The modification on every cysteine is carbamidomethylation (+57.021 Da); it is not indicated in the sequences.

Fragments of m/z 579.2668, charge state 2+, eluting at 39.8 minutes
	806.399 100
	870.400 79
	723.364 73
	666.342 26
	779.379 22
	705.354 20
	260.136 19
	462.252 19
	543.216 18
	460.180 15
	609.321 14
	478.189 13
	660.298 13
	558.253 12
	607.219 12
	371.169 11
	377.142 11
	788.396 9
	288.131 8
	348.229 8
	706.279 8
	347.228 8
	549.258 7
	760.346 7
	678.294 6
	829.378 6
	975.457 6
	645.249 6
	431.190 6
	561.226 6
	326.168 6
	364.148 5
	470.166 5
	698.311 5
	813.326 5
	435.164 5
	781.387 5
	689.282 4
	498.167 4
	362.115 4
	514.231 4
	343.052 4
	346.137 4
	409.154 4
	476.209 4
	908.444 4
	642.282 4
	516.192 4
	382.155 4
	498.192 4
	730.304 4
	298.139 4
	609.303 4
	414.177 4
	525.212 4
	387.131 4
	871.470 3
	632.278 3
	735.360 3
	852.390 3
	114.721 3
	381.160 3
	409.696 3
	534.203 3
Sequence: TWM[+15.9949]GGFDTVK
Posterior probability: 99%
PTMs: oxidation on M3
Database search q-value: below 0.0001
Precursor neutral mass: 1156.519 Da
Residues whose order the peaks leave open: T1-W2, T8-K10
What each peak is: 347.228 (y3), 462.252 (y4), 609.321 (y5), 666.342 (y6), 723.364 (y7), 870.400 (y8), 288.131 (b2), 435.164 (b3), 705.354 (y7-H2O), 806.399 (y8-CH4SO), 852.390 (y8-H2O), 371.169 (b3-CH4SO), 632.278 (b6-CH4SO), 260.136 (a2), 346.137 (internal-FDT-H2O), 364.148 (internal-FDT), 377.142 (internal-GGFD), 409.154 (internal-M[+15.9949]GGF)

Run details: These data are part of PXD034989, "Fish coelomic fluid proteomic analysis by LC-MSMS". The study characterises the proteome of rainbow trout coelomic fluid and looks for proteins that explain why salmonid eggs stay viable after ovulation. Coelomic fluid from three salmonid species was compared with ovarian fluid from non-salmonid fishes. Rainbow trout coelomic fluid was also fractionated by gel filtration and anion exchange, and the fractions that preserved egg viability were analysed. For digestion, trypsin was used. The instrument used was timsTOF Pro.